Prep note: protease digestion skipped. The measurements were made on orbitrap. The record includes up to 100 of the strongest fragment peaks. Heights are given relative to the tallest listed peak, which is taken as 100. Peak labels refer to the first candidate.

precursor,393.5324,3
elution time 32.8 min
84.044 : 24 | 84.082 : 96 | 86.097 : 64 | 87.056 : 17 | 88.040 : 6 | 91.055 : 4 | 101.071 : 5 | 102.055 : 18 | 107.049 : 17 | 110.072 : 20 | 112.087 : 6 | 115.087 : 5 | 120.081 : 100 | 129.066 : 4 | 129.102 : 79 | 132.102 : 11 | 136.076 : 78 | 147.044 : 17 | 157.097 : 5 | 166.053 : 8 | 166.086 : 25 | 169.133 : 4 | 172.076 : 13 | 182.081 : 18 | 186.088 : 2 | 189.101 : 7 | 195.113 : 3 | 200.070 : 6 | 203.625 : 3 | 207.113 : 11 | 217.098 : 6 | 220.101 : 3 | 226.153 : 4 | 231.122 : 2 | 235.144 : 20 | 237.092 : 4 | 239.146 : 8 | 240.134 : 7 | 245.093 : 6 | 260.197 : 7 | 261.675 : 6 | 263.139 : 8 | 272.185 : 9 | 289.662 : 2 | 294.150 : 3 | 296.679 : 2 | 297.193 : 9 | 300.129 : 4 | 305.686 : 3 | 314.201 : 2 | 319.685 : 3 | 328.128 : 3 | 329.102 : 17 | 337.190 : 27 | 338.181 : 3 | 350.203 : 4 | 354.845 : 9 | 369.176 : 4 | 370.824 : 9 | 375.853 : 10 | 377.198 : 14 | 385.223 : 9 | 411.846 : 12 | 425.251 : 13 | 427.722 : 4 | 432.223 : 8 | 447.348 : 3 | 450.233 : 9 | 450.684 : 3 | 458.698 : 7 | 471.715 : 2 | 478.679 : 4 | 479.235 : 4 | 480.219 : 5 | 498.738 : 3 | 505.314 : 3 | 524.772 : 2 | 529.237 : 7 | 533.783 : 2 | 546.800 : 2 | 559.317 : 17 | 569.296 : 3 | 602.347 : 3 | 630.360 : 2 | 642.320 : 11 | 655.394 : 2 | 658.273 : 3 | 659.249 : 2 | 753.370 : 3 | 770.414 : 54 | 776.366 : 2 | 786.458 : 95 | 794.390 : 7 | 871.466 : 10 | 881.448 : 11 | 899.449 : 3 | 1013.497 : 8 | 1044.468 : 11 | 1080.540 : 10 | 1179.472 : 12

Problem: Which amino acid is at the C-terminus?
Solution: The residue is phenylalanine (F).

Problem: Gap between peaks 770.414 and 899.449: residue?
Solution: Here the gap is 129.035, a match for glutamate (E) with its residue mass of 129.043.

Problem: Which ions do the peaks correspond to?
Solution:
| m/z | ion |
|---|---|
| 84.044 | immonium E-H2O |
| 84.082 | immonium K-NH3 |
| 86.097 | immonium L/I |
| 87.056 | immonium N |
| 88.040 | immonium D |
| 101.071 | immonium Q |
| 102.055 | immonium E |
| 112.087 | immonium R-NH3 |
| 120.081 | immonium F |
| 166.086 | y1 |
| 319.685 | b5-NH3^2 |
| 377.198 | b6-NH3^2 |
| 450.233 | b7^2 |
| 498.738 | b8-NH3^2 |
| 529.237 | int(RQED) |
| 655.394 | b5 |
| 770.414 | b6 |
| 871.466 | a7 |
| 881.448 | b7-H2O |
| 899.449 | b7 |
| 1013.497 | b8 |

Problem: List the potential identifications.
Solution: KIRQEDENF (fairly high)

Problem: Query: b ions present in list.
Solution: b5, b6, b7 and b8.